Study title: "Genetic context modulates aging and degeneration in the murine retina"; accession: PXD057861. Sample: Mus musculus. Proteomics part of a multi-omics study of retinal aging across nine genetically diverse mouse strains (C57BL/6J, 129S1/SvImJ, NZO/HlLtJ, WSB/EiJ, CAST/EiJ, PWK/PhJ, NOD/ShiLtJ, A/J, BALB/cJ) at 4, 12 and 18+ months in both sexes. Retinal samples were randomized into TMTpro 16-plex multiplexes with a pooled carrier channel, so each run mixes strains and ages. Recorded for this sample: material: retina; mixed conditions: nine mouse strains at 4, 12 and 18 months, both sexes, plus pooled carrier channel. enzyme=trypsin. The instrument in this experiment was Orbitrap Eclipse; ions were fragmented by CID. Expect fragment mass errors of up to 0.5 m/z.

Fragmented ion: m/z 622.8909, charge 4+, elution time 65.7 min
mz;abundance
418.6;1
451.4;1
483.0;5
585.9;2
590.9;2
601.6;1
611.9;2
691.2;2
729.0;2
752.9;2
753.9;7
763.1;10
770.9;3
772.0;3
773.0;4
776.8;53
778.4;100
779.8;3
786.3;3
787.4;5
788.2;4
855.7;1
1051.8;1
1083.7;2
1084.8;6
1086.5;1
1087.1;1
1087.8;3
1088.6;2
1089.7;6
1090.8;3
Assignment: [TMTpro]-LLYNRPGTVSSLK[TMTpro]K[TMTpro] [90%]
Formula: C95[13C]21H197N23[15N]6O29
Monoisotopic mass: 2487.5359 Da
Precursor mass error: -0.5 ppm
Intensity explained: 8%
Species: Mus musculus
Observed mass: 2487.534 Da
Order not fixed by the main ion series: L2-R5, P6-S10, S11-K14
Fragment matches:
y(9)^2+ 763.1
b(5)^2+ 483.0
y(13)^3+ 691.2
y(4) 1083.7